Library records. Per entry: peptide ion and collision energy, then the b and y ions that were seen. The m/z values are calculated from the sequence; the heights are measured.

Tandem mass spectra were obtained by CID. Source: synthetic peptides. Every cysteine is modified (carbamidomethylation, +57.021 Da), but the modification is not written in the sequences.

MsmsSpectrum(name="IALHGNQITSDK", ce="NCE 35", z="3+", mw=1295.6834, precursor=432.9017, productMz=np.array([147.113, 185.128, 218.139, 225.613, 262.140, 282.155, 303.672, 346.185, 349.172, 367.701, 403.206, 424.243, 450.219, 474.767, 492.293, 500.246, 518.283, 556.788, 563.304, 575.796, 592.307, 606.336, 691.362, 734.394, 805.405, 847.478, 862.427]), h=np.array([5, 10, 4, 5, 2, 4, 2, 3, 9, 30, 4, 17, 100, 5, 11, 10, 1, 51, 30, 6, 38, 5, 2, 28, 1, 2, 2]), annotation=["y1", "b2", "b4^2", "y4^2", "y2", "y5^2", "b6^2", "y6^2", "y3", "b7^2", "y7^2", "b8^2", "y4", "b9^2", "b5", "y9^2", "b10^2", "y10^2", "y5", "b11^2", "y11^2", "b6", "y6", "b7", "y7", "b8", "y8"])

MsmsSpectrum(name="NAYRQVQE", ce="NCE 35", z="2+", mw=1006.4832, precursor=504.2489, productMz=np.array([148.060, 186.087, 276.119, 349.151, 366.693, 375.187, 411.709, 430.722, 447.227, 633.310, 659.347, 732.379, 822.410, 860.437]), h=np.array([5, 11, 23, 14, 8, 13, 3, 100, 6, 7, 19, 59, 32, 29]), annotation=["y1", "b2", "y2", "b3", "b6^2", "y3", "y6^2", "b7^2", "y7^2", "b5", "y5", "b6", "y6", "b7"])

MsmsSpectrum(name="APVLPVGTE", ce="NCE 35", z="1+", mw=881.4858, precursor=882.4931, productMz=np.array([268.166, 306.130, 381.250, 478.302, 502.251, 577.371, 615.335, 634.392, 735.440, 811.456]), h=np.array([1, 2, 4, 2, 100, 17, 30, 9, 13, 2]), annotation=["b3", "y3", "b4", "b5", "y5", "b6", "y6", "b7", "b8", "y8"])

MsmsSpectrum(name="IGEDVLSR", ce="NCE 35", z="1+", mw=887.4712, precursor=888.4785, productMz=np.array([300.155, 375.235, 415.182, 474.303, 514.251, 589.330, 627.335, 714.367, 718.373, 775.394]), h=np.array([3, 5, 5, 100, 8, 48, 6, 4, 4, 4]), annotation=["b3", "y3", "b4", "y4", "b5", "y5", "b6", "b7", "y6", "y7"])

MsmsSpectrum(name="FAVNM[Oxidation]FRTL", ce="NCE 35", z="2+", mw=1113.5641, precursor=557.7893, productMz=np.array([219.113, 233.150, 318.181, 342.181, 389.251, 399.202, 432.224, 441.718, 448.737, 484.255, 492.242, 536.319, 579.260, 683.354, 726.328, 797.397, 882.429, 896.466, 967.503, 983.477]), h=np.array([48, 22, 15, 2, 39, 9, 7, 16, 86, 10, 45, 75, 19, 25, 8, 100, 43, 64, 6, 3]), annotation=["b2", "y2", "b3", "y5^2", "y3", "y6^2", "b4", "b7^2", "y7^2", "y8^2", "b8^2", "y4", "b5", "y5", "b6", "y6", "b7", "y7", "y8", "b8"])

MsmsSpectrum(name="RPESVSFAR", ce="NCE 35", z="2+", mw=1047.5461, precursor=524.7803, productMz=np.array([175.119, 235.622, 246.156, 254.161, 383.204, 393.224, 398.203, 402.206, 437.725, 446.730, 470.236, 480.257, 569.304, 579.325, 656.336, 666.357, 795.400, 803.405, 874.442, 892.452]), h=np.array([28, 2, 100, 26, 22, 8, 2, 3, 6, 28, 5, 8, 10, 7, 21, 64, 34, 92, 55, 98]), annotation=["y1", "b4^2", "y2", "b2", "b3", "y3", "y7^2", "b7^2", "b8^2", "y8^2", "b4", "y4", "b5", "y5", "b6", "y6", "y7", "b7", "b8", "y8"])

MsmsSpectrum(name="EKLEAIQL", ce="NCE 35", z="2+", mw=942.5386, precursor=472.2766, productMz=np.array([258.145, 260.160, 342.700, 371.229, 373.245, 406.729, 407.755, 444.282, 500.271, 571.309, 573.324, 684.393, 686.408, 812.451]), h=np.array([3, 100, 3, 4, 16, 41, 16, 55, 16, 9, 6, 42, 12, 41]), annotation=["b2", "y2", "b6^2", "b3", "y3", "b7^2", "y7^2", "y4", "b4", "b5", "y5", "b6", "y6", "b7"])

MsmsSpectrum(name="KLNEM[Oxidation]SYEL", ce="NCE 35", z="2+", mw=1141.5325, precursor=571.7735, productMz=np.array([242.186, 243.140, 261.145, 356.229, 424.208, 441.705, 485.272, 506.226, 511.240, 632.307, 658.275, 719.339, 787.318, 882.403, 901.361, 1011.445]), h=np.array([2, 23, 11, 3, 5, 8, 5, 100, 5, 10, 4, 11, 3, 57, 2, 80]), annotation=["b2", "b4^2", "y2", "b3", "y3", "b7^2", "b4", "b8^2", "y4", "b5", "y5", "b6", "y6", "b7", "y7", "b8"])